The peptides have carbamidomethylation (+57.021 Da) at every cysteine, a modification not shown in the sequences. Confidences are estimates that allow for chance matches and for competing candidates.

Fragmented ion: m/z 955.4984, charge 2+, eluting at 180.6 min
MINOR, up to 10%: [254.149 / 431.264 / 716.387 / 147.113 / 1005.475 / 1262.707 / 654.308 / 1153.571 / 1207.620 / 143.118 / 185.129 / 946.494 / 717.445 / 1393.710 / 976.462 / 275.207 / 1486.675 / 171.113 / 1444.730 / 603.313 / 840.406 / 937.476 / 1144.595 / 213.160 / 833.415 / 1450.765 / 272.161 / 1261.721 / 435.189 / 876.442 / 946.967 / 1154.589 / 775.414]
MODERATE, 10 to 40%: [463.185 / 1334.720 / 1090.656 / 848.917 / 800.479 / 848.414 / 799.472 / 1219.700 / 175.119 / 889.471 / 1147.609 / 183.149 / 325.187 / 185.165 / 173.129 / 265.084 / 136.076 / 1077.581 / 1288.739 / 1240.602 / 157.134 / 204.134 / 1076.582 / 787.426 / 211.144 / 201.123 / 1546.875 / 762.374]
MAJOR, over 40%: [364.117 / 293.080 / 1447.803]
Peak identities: y1 147.113 | y2 275.207 | y6 717.445 | y9 1090.656 | y10 1219.700 | y11 1334.720 | y12 1447.803 | y13 1546.875 | b2 293.080 | b3 364.117 | b4 463.185 | a2 265.084 | a4 435.189 | p-H2O^2+ 946.494 | AV-CO internal 143.118 | AV internal 171.113 | VL-CO internal 185.165 | VL internal 213.160 | immonium Y 136.076
Ranking:
- M[+31.9898]EAVLDEPYILLTDKK (0.90)
Mods: dioxidation on M1
Precursor mass error: +3.6 ppm
Matched intensity: 48%
Cleavages seen: 9 of 15
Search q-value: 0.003
Residues whose order the peaks leave open: M1-E2, P8-I10, L11-D14

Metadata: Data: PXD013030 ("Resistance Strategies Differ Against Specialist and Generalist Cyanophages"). The sample: organism: Synechococcus; treatment: cyanophage infection. Proteins were subjected to digestion with trypsin. Fragmentation by HCD; spectra measured on Q Exactive.